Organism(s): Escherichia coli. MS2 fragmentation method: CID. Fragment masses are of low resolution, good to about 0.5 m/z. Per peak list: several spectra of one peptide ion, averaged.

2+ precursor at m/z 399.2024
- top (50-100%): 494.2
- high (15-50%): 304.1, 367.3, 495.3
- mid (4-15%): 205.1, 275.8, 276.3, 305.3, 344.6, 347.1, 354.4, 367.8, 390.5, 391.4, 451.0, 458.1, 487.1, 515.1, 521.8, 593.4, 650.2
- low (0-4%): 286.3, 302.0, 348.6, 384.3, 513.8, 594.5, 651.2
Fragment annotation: 347.1: y3, 494.2: y4, 593.4: y5, 650.2: y6, 205.1: b2, 304.1: b3, 451.0: b4, 275.8: y2 or a3, 495.3: y4 isotope, 594.5: y5 isotope, 651.2: y6 isotope
Candidate: M[+15.9949]GVFATR (0.99)
Matched intensity: 68%
Source protein: tRNA (adenine(37)-N6)-methyltransferase (trmO, P28634)
Residues: 86-92
Residues the ladder does not order: A5-R7